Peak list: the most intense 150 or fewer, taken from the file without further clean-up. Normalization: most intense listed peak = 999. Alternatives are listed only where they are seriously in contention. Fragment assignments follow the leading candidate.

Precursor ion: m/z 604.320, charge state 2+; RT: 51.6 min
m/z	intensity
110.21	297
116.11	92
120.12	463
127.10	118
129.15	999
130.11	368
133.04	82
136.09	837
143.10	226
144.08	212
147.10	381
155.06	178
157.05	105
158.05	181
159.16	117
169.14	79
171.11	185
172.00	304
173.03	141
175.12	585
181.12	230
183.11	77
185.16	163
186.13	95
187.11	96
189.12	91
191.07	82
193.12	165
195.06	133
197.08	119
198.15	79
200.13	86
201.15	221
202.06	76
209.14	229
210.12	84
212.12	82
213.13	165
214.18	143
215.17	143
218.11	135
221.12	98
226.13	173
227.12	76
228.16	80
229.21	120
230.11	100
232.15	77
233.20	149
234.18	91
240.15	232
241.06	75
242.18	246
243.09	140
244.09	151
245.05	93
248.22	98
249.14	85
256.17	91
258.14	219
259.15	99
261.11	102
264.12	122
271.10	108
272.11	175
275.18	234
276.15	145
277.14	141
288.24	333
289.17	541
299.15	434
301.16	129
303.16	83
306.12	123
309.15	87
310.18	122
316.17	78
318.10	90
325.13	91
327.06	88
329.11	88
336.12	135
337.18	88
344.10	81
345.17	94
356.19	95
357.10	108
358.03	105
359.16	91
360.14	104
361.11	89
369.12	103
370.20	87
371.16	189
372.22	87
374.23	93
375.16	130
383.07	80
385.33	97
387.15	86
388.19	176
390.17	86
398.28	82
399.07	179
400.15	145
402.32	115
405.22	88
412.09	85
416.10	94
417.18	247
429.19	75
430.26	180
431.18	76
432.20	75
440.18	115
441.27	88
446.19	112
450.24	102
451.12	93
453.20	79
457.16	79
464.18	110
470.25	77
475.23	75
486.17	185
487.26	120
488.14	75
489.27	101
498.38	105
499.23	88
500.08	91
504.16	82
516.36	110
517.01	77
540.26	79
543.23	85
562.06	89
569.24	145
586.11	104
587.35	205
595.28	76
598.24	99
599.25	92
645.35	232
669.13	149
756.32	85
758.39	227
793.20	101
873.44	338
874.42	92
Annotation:
147.10 → y1+
275.18 → y2+
388.19 → y3+
516.36 → y4+
645.35 → y5+
758.39 → y6+
873.44 → y7+
172.00 → b2+
129.15 → y1-H2O+
318.10 → b3-NH3+
595.28 → prec-H2O++
136.09 → imm(Y)
874.42 → y7+ isotope
Match: NGYDLEQLKK
Match probability: 0.99
Modifications: none | Formula: C53H86N14O18 | Calculated mass: 1206.6245 Da | Cleavages seen: 8 of 9 | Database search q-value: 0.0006 | Protein match: Imidazole glycerol phosphate synthase subunit HisF (hisF, P60665) | Species: Escherichia coli | Precursor neutral mass: 1206.625 Da

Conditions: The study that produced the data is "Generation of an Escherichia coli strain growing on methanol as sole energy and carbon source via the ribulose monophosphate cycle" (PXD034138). Organism: Escherichia coli. The study compares the proteome of an ancestral methanol-dependent Escherichia coli strain (BW25113 ΔfrmA ΔtpiA expressing mdh, hps and phi) grown on methanol plus pyruvate with that of an evolved synthetic methylotroph grown on methanol alone. Five biological replicate cultures per strain were harvested at mid-exponential phase and analysed by label-free proteomics. Sample conditions: material: cells. The digestion used trypsin. Note that the instrument was Orbitrap Fusion Lumos. Fragments were measured at unit resolution, so match them within 0.5 m/z.